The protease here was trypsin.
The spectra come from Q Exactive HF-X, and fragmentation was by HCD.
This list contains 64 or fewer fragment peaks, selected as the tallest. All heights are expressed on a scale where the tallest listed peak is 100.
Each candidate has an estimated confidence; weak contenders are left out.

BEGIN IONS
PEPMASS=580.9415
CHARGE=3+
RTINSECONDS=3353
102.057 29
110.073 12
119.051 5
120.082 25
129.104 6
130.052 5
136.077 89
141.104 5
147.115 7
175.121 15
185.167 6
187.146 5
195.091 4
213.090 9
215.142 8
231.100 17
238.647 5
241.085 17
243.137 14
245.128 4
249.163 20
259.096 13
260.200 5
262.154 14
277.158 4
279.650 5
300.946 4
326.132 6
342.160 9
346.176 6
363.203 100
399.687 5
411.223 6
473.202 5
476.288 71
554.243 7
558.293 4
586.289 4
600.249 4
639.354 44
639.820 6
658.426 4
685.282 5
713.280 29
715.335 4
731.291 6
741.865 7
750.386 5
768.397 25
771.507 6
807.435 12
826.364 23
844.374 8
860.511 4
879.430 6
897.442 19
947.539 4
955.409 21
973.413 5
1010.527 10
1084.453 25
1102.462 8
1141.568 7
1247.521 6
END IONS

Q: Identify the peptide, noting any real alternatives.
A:
* EEFGHMIEEYITSR: 99%

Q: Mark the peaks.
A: a1 (102.057), imm(H) (110.073), imm(F) (120.082), imm(Y) (136.077), y1 (175.121), internal-IT-CO (187.146), internal-GH (195.091), internal-IT (215.142), a2 (231.100), y4++ (238.647), b2-H2O (241.085), internal-IE (243.137), y2-NH3 (245.128), internal-YI-CO (249.163), b2 (259.096), y2 (262.154), internal-YI (277.158), internal-GHM (326.132), internal-FGH (342.160), y3-NH3 (346.176), y3 (363.203), internal-FGHM (473.202), y4 (476.288), b5 (600.249), y5 (639.354), y10++ (639.820), b6-H2O (713.280), b6 (731.291), y12++ (741.865), y6-H2O (750.386), y6 (768.397), b7-H2O (826.364), b7 (844.374), y7-H2O (879.430), y7 (897.442), b8-H2O (955.409), b8 (973.413), y8 (1010.527), b9-H2O (1084.453), b9 (1102.462), y9 (1141.568), b10-H2O (1247.521)

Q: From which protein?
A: Probable GTP-binding protein EngB (yihA, A0AB35FYM5, Leuconostoc gelidum), residues 90 to 103; it is shared, with other genes numbering 1.

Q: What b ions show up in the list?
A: b2, b5, b6, b7, b8 and b9.